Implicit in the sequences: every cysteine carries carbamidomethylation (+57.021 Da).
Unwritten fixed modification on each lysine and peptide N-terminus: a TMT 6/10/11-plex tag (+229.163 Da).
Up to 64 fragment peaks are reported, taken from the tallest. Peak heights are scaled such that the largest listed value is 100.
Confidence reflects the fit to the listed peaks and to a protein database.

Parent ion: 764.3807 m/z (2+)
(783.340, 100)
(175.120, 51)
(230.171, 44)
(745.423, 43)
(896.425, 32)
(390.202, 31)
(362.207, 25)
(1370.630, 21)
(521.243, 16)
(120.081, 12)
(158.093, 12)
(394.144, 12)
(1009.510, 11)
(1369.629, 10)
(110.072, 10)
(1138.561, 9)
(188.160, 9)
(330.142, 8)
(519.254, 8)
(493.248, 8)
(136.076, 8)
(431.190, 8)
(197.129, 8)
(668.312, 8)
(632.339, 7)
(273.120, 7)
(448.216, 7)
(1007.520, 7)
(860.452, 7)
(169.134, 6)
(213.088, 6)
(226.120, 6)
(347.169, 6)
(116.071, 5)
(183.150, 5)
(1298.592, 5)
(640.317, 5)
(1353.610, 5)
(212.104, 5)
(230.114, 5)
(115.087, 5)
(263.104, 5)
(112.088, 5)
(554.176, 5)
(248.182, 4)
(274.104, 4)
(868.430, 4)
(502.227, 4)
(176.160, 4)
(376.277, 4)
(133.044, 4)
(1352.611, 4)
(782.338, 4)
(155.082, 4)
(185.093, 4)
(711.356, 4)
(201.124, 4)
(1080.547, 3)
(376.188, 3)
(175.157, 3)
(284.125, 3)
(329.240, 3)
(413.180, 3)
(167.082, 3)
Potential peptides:
1. CMFDILATGN(deam)R	very strong
Calculated mass: 1526.7424 Da; Mass error: +2.9 ppm; Intensity explained: 76%; Organism: Mus musculus; Precursor neutral mass: 1526.747 Da; Order taken from the database: G9-N10
Annotated peaks:
(783.340, 100) <b4>
(175.120, 51) <y1>
(230.171, 44) <intact tag>
(745.423, 43) <y7>
(896.425, 32) <b5>
(390.202, 31) <b1>
(362.207, 25) <a1>
(1370.630, 21) <n/a>
(521.243, 16) <b2>
(120.081, 12) <F immonium>
(158.093, 12) <y1-NH3>
(394.144, 12) <MFD internal>
(1009.510, 11) <b6>
(1369.629, 10) <n/a>
(110.072, 10) <n/a>
(1138.561, 9) <y10>
(188.160, 9) <n/a>
(330.142, 8) <y3-NH3>
(519.254, 8) <y5>
(493.248, 8) <a2>
(136.076, 8) <n/a>
(431.190, 8) <y4-NH3>
(197.129, 8) <n/a>
(668.312, 8) <b3>
(632.339, 7) <y6>
(273.120, 7) <y2-NH3>
(448.216, 7) <y4>
(1007.520, 7) <y9>
(860.452, 7) <y8>
(169.134, 6) <n/a>
(213.088, 6) <n/a>
(226.120, 6) <n/a>
(347.169, 6) <y3>
(116.071, 5) <n/a>
(183.150, 5) <n/a>
(1298.592, 5) <n/a>
(640.317, 5) <a3>
(1353.610, 5) <n/a>
(212.104, 5) <ATG-H2O internal>
(230.114, 5) <ATG internal>
(115.087, 5) <n/a>
(263.104, 5) <FD internal>
(112.088, 5) <R-NH3 immonium>
(554.176, 5) <n/a>
(248.182, 4) <n/a>
(274.104, 4) <TGN(deam) internal>
(868.430, 4) <a5>
(502.227, 4) <y5-NH3>
(176.160, 4) <n/a>
(376.277, 4) <n/a>
(133.044, 4) <C(cam) immonium>
(1352.611, 4) <n/a>
(782.338, 4) <n/a>
(155.082, 4) <n/a>
(185.093, 4) <n/a>
(711.356, 4) <n/a>
(201.124, 4) <n/a>
(1080.547, 3) <b7>
(376.188, 3) <FDI internal>
(175.157, 3) <n/a>
(284.125, 3) <n/a>
(329.240, 3) <n/a>
(413.180, 3) <n/a>
(167.082, 3) <n/a>

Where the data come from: The sample was obtained from Mus musculus. Conditions of this sample: strain: C57BL/6J; material: pancreatic islets.